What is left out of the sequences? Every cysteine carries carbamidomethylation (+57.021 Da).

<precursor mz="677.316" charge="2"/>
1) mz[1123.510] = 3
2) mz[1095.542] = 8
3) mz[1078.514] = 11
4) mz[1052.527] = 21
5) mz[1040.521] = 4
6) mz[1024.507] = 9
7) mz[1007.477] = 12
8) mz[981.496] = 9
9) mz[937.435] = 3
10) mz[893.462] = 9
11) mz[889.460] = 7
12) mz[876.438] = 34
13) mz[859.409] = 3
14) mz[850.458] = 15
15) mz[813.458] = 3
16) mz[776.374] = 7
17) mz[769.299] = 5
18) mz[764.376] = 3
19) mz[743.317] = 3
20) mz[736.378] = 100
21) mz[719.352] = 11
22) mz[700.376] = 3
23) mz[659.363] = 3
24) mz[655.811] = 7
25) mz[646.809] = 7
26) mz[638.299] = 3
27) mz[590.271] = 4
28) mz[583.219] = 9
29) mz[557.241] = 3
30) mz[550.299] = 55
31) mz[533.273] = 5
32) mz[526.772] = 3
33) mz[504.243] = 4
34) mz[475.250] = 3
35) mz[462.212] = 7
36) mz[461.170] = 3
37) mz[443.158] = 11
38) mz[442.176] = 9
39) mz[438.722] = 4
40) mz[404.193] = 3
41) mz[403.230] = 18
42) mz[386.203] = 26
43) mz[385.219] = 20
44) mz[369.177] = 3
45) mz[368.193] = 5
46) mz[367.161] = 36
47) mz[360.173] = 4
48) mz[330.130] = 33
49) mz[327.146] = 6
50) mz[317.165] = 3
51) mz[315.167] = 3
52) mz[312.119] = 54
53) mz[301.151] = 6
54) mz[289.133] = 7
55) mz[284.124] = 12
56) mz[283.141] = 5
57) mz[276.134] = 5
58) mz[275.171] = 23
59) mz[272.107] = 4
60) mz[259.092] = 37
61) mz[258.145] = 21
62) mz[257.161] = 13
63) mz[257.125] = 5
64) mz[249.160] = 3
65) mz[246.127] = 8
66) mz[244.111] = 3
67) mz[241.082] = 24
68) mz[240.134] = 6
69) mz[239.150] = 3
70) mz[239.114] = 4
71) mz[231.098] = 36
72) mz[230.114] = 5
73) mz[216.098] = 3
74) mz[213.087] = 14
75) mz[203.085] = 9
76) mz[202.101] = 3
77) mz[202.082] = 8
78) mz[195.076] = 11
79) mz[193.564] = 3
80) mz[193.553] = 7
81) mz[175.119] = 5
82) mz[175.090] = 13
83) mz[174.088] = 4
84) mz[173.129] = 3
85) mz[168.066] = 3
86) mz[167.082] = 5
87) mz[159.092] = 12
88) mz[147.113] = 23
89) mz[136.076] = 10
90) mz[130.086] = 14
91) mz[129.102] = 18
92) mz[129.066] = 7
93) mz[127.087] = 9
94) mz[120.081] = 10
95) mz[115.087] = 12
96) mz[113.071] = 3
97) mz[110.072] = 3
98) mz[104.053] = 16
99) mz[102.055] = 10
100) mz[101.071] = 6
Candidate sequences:
* EEAMR(cit)WFQQK (near certain, 99%)
Elemental formula: C60H88N16O18S
Backbone bonds with an ion: 8 of 9
Source protein: Large ribosomal subunit protein uL5 (RPL11, P62913)
Precursor neutral mass: 1352.617 Da
Residues the ladder does not order: none
Annotated peaks: y5 736.38, y4 550.30, b3-18 312.12, b2 259.09, a2 231.10, y6-17 876.44, b3 330.13, y3-17 386.20, b2-18 241.08, y2 275.17, y1 147.11, y2-17 258.15, y3-18 385.22, y3 403.23, y1-18 129.10, imm(M) 104.05, y1-17 130.09, y2-18 257.16, internal-AM-28 175.09, y7-17 1007.48, imm(W) 159.09, y5-17 719.35, y8-17 1078.51, b4-18 443.16, imm(F) 120.08, a1 102.06, y6 893.46, y7 1024.51, internal-AM 203.09, y8 1095.54, internal-MR(cit) 289.13, internal-WFQ 462.21, imm(Q) 101.07, internal-QQ 257.13, y4-17 533.27, internal-FQ 276.13, internal-WFQQ 590.27, y6-17^2 438.72, y7-17^2 504.24, internal-FQQ 404.19, b4 461.17

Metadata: Taxon: Homo sapiens. Sample details: material: saliva; clinical group: healthy; fraction: 1. The digesting enzyme was trypsin. Tandem mass spectra were obtained by HCD.